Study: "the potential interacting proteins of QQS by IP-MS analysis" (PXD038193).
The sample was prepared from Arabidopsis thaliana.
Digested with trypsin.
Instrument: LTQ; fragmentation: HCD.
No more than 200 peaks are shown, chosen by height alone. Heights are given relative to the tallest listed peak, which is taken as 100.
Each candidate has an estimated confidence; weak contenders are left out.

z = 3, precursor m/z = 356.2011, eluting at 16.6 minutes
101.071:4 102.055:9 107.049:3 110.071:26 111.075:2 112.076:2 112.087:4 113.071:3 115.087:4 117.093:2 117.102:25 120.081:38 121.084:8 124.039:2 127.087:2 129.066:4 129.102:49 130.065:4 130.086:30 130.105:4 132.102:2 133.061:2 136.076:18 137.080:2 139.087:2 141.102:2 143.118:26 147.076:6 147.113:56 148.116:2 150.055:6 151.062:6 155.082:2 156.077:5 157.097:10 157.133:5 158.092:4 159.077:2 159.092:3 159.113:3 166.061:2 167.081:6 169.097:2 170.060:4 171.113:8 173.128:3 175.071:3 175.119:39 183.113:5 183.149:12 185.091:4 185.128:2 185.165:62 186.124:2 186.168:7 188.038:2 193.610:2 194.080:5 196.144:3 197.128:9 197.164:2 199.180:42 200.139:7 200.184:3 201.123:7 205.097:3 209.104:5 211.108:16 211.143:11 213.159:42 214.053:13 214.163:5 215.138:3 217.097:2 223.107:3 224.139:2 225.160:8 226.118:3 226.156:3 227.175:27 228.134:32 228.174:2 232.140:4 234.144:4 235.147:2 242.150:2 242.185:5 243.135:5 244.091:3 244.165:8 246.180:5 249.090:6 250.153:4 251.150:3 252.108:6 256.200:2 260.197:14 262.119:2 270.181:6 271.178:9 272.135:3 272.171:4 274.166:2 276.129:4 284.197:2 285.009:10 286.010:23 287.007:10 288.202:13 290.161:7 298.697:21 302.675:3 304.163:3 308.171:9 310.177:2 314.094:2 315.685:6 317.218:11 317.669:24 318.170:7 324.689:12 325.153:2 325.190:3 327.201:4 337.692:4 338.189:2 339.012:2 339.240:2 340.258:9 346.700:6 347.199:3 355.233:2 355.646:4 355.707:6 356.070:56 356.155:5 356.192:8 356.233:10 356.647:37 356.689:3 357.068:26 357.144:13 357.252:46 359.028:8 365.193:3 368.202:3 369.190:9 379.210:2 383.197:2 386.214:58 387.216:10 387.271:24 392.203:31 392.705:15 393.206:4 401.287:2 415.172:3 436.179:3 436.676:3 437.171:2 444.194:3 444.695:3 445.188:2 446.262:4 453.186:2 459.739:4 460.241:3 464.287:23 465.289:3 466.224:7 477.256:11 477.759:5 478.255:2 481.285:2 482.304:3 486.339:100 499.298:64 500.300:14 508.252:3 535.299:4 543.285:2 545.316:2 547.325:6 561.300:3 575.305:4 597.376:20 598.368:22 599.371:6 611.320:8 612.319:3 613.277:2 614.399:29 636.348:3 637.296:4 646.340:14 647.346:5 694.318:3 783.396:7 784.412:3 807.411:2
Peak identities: imm(E) = 102.06, imm(H) = 110.07, imm(H) M+1 = 111.08, y1-18 = 129.10, y1-17 = 130.09, y1-18 M+1 = 130.11, a2 = 143.12, y1 = 147.11, y1 M+1 = 148.12, y3^2 = 159.11, b2 = 171.11, y2-18 = 242.19, a3 = 256.20, y2 = 260.20, b3 = 284.20, y3 = 317.22, y7-18^2 = 383.20, y7^2 = 392.20, y7^2 M+1 = 392.71, y7^2 M+2 = 393.21, y4 = 446.26, y9^2 = 477.26, y9^2 M+1 = 477.76, y5 = 575.31, y6 = 646.34, y6 M+1 = 647.35, y7 = 783.40
Ranked matches:
* LGIHAEEGLK (high, 99%)
Modified residues: none
Elemental formula: C47H79N13O15
Theoretical neutral mass: 1065.5819 Da
Precursor mass error: -0.4 ppm
Matched intensity: 18%
Cleavages seen: 9 of 9
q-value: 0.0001
Neutral mass: 1065.581 Da